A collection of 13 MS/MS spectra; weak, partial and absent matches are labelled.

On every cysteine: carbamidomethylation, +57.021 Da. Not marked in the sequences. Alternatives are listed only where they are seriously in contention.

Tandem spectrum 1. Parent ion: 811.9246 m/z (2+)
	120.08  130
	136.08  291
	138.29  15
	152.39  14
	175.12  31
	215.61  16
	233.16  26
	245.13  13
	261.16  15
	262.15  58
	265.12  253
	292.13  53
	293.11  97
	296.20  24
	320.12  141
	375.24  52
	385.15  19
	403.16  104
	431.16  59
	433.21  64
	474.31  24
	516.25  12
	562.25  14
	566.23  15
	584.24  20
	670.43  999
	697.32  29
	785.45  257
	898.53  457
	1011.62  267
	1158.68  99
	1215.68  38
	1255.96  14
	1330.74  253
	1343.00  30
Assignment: EYCIIEVNARLSR
Probability correct: 0.50
Close rivals: none in contention
Peak annotations:
	120.08  130 = n/a
	136.08  291 = Imm-Y
	138.29  15 = n/a
	152.39  14 = n/a
	175.12  31 = y1
	215.61  16 = n/a
	233.16  26 = n/a
	245.13  13 = y2-NH3
	261.16  15 = n/a
	262.15  58 = y2
	265.12  253 = a2
	292.13  53 = n/a
	293.11  97 = b2
	296.20  24 = n/a
	320.12  141 = n/a
	375.24  52 = y3
	385.15  19 = n/a
	403.16  104 = n/a
	431.16  59 = n/a
	433.21  64 = n/a
	474.31  24 = n/a
	516.25  12 = internal CIIE
	562.25  14 = n/a
	566.23  15 = b4
	584.24  20 = n/a
	670.43  999 = n/a
	697.32  29 = n/a
	785.45  257 = n/a
	898.53  457 = n/a
	1011.62  267 = n/a
	1158.68  99 = n/a
	1215.68  38 = n/a
	1255.96  14 = n/a
	1330.74  253 = y11
	1343.00  30 = n/a

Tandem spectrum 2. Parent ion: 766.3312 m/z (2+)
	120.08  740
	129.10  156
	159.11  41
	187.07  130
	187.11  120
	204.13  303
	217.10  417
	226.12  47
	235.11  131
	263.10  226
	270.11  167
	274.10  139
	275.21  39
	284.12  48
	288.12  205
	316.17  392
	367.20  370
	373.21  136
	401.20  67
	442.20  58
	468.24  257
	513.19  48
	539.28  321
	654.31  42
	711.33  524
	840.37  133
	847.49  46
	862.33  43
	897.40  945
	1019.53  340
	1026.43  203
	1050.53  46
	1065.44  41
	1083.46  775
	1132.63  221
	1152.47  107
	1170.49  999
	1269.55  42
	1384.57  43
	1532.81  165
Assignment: no reliable match

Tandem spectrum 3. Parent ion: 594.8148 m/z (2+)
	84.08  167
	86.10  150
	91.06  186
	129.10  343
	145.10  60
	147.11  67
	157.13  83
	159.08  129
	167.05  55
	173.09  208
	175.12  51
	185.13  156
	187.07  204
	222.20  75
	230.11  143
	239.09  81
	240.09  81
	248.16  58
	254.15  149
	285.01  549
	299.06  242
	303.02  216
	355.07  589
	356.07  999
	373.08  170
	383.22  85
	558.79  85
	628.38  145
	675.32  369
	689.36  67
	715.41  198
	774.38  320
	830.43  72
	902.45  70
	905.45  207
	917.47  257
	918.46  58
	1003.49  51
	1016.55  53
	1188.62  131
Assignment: not identified

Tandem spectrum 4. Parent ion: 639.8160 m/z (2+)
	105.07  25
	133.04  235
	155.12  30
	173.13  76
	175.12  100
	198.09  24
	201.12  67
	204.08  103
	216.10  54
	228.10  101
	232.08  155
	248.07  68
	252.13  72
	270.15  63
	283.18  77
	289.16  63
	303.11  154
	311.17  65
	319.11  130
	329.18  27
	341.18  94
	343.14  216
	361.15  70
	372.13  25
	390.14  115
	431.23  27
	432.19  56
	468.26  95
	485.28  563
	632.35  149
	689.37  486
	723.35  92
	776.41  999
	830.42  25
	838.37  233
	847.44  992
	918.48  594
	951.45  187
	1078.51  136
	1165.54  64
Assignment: no peptide assigned

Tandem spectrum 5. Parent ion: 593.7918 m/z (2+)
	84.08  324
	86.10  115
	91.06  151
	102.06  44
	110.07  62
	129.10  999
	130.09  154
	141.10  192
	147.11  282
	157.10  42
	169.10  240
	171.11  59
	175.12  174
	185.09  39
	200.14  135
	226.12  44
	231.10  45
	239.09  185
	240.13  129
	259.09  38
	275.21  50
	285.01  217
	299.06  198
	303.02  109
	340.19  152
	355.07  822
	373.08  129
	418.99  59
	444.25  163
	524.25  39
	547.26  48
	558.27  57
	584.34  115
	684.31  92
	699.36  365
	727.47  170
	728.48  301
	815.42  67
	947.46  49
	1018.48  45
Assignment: APATM[Oxidation]PSAPAEK
Probability correct: 0.95
Close rivals: none in contention
Mass error: -0.8 ppm
Peak annotations:
	84.08  324 = Imm-K-NH3
	86.10  115 = n/a
	91.06  151 = n/a
	102.06  44 = Imm-E
	110.07  62 = n/a
	129.10  999 = y1-H2O
	130.09  154 = y1-NH3
	141.10  192 = a2
	147.11  282 = y1
	157.10  42 = n/a
	169.10  240 = b2
	171.11  59 = n/a
	175.12  174 = n/a
	185.09  39 = n/a
	200.14  135 = n/a
	226.12  44 = n/a
	231.10  45 = n/a
	239.09  185 = n/a
	240.13  129 = b3
	259.09  38 = n/a
	275.21  50 = n/a
	285.01  217 = n/a
	299.06  198 = n/a
	303.02  109 = n/a
	340.19  152 = n/a
	355.07  822 = n/a
	373.08  129 = n/a
	418.99  59 = n/a
	444.25  163 = y4
	524.25  39 = n/a
	547.26  48 = n/a
	558.27  57 = y11^2
	584.34  115 = n/a
	684.31  92 = n/a
	699.36  365 = y7
	727.47  170 = n/a
	728.48  301 = n/a
	815.42  67 = n/a
	947.46  49 = y9
	1018.48  45 = y10

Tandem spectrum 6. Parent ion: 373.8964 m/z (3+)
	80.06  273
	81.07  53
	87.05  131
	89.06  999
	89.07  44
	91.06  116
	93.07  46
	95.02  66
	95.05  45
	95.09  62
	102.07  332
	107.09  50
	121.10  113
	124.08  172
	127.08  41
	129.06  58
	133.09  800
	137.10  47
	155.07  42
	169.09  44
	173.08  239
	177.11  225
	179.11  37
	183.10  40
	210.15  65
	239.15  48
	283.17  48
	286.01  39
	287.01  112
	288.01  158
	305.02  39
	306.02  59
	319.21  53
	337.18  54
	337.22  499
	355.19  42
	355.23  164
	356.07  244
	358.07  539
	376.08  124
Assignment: no peptide assigned

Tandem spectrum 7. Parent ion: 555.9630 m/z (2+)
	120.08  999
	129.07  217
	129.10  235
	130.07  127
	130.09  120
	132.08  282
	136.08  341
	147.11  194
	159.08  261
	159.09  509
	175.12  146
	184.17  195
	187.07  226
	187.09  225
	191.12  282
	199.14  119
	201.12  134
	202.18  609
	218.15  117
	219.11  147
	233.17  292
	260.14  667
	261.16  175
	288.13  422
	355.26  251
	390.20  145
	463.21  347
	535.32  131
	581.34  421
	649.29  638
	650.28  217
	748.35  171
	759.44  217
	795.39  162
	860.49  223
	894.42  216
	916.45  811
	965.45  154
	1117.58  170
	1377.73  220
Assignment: unknown

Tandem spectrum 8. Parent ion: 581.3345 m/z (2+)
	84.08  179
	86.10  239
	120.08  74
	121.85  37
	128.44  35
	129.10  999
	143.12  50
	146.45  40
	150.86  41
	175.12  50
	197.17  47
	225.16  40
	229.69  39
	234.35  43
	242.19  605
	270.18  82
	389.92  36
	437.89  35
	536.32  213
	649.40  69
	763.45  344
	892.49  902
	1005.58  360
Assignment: unassigned

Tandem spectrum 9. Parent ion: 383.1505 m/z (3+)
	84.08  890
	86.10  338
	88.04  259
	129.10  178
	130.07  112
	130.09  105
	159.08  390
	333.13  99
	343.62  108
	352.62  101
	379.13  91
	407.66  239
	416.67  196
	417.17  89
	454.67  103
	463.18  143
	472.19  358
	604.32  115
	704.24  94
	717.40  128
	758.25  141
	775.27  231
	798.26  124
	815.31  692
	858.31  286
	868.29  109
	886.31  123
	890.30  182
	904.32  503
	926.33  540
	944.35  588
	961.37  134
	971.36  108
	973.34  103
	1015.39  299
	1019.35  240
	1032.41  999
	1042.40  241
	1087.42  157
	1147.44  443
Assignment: MSTYCDDQK
Probability correct: 0.35
Close rivals: none in contention
Peak annotations:
	84.08  890 = Imm-K-NH3
	86.10  338 = n/a
	88.04  259 = Imm-D
	129.10  178 = y1-H2O
	130.07  112 = n/a
	130.09  105 = y1-NH3
	159.08  390 = n/a
	333.13  99 = y5^2
	343.62  108 = n/a
	352.62  101 = n/a
	379.13  91 = n/a
	407.66  239 = n/a
	416.67  196 = n/a
	417.17  89 = n/a
	454.67  103 = n/a
	463.18  143 = n/a
	472.19  358 = n/a
	604.32  115 = n/a
	704.24  94 = n/a
	717.40  128 = n/a
	758.25  141 = b6
	775.27  231 = n/a
	798.26  124 = n/a
	815.31  692 = n/a
	858.31  286 = n/a
	868.29  109 = n/a
	886.31  123 = n/a
	890.30  182 = n/a
	904.32  503 = n/a
	926.33  540 = n/a
	944.35  588 = n/a
	961.37  134 = n/a
	971.36  108 = n/a
	973.34  103 = n/a
	1015.39  299 = n/a
	1019.35  240 = n/a
	1032.41  999 = n/a
	1042.40  241 = n/a
	1087.42  157 = n/a
	1147.44  443 = parent

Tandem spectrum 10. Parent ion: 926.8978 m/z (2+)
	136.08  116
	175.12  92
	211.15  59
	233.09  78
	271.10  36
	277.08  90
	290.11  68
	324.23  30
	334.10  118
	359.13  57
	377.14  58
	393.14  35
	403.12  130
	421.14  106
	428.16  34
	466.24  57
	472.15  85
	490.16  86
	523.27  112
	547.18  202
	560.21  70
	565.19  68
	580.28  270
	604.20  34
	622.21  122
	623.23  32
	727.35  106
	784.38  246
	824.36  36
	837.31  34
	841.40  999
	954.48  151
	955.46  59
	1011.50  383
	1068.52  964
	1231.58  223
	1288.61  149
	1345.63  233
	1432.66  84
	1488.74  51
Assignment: not identified

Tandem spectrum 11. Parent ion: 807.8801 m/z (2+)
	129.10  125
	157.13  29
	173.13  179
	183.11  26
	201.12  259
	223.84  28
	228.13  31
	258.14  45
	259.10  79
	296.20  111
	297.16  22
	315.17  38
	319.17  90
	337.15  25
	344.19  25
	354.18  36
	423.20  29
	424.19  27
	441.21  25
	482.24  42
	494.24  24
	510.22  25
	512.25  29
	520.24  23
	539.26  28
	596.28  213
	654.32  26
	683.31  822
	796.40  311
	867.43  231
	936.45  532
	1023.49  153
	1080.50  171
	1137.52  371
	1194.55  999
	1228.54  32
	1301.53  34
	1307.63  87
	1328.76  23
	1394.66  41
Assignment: unidentified

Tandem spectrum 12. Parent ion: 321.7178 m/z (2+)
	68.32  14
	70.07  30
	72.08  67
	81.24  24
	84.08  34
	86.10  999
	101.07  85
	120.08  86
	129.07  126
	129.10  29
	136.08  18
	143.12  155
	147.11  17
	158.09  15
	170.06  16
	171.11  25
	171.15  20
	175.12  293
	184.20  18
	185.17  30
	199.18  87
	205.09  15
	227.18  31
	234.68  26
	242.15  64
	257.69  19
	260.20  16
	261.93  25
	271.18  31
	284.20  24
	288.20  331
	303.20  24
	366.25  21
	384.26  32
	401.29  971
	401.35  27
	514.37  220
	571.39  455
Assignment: unassigned

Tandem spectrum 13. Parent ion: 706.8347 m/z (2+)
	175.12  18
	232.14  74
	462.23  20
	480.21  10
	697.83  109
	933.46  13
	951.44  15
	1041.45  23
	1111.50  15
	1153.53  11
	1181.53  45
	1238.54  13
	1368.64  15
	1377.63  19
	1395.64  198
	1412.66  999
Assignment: no confident match

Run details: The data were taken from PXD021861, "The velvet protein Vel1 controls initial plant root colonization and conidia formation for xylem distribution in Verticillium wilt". Species sampled: Verticillium dahliae JR2. Protease for the digest: trypsin. Acquisition was done on Q Exactive HF. Fragment peaks have been charge-reduced to 1+ wherever their charge could be determined.